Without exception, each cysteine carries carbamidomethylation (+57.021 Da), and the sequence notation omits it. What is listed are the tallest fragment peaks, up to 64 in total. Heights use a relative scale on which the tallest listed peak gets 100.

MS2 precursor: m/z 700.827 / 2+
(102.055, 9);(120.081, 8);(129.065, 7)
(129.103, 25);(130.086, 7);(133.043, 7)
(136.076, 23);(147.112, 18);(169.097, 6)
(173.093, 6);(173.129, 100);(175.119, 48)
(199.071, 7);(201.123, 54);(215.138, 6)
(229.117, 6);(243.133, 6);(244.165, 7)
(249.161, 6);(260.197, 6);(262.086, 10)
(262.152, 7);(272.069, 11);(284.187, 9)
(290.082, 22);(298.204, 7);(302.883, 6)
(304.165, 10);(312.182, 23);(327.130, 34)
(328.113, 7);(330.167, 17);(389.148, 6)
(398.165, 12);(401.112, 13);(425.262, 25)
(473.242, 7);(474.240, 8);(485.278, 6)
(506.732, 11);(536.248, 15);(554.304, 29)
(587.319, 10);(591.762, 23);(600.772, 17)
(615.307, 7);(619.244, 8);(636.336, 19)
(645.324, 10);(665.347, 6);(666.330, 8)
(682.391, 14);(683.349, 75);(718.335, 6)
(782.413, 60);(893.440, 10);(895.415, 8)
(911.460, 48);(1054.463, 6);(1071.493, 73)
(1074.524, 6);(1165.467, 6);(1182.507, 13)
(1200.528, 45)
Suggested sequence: SLECEVEELHR (99%)
Modifications: only the fixed ones
Elemental formula: C57H93N17O22S
Monoisotopic mass: 1399.6402 Da
Explained intensity: 69%
Precursor neutral mass: 1399.639 Da
Residues whose order the peaks leave open: S1-L2
Marked peaks: 102.055: Imm-E | 133.043: Imm-C(cam) | 173.129: a2 | 175.119: y1 | 201.123: b2 | 215.138: LE-CO internal | 229.117: EV internal | 243.133: LE internal | 262.086: EC-CO internal | 272.069: EC-H2O internal | 290.082: EC internal | 312.182: y2 | 330.167: b3 | 389.148: CEV internal | 425.262: y3 | 536.248: y8^2 | 554.304: y4 | 591.762: y9-H2O^2 | 600.772: y9^2 | 619.244: b5 | 665.347: y5-H2O | 666.330: y5-NH3 | 683.349: y5 | 782.413: y6 | 893.440: y7-H2O | 911.460: y7 | 1054.463: y8-NH3 | 1071.493: y8 | 1182.507: y9-H2O | 1200.528: y9

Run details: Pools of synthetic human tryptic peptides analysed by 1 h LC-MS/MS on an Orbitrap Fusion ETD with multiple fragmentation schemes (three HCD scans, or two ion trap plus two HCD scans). Experimental condition: run type: standard. Fragmentation was carried out by HCD. Source: synthetic peptides.